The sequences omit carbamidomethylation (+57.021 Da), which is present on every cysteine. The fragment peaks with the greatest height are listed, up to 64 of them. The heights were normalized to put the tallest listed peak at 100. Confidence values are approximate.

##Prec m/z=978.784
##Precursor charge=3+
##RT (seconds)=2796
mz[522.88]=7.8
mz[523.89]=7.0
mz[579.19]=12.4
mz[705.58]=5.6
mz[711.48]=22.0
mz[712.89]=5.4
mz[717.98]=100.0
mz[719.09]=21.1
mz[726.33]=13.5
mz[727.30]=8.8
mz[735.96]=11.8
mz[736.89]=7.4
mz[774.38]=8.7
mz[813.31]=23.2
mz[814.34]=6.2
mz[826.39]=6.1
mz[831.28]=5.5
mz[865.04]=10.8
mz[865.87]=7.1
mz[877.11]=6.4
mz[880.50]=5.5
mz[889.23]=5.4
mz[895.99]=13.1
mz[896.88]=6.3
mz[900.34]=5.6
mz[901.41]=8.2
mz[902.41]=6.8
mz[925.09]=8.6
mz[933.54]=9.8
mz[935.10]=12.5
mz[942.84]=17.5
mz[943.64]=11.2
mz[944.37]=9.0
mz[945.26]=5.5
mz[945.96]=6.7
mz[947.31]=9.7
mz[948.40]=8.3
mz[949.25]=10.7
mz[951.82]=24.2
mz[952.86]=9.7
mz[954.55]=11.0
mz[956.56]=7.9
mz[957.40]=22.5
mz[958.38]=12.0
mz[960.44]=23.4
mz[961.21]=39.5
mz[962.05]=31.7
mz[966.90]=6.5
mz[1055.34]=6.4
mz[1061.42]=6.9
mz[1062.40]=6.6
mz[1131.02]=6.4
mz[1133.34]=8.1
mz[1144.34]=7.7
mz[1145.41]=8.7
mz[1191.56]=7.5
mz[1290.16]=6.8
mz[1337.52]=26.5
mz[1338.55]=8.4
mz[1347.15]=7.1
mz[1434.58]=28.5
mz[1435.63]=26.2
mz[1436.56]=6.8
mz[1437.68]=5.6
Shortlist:
1. VESSSPEGN(+0.98)GSVTSTAEGIDESSPQGSIPK: 40%
Observed mass: 2933.330 Da
Peaks accounted for: y19++ 951.82, y8 813.31, y7 726.33, b19++ 895.99, b20-H2O++ 944.37, b22++ 1061.42, y8 isotope 814.34, y9 900.34

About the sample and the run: Digestion enzyme: trypsin. Fragmentation used: CID. The fragment scans are low resolution (about ±0.5 m/z).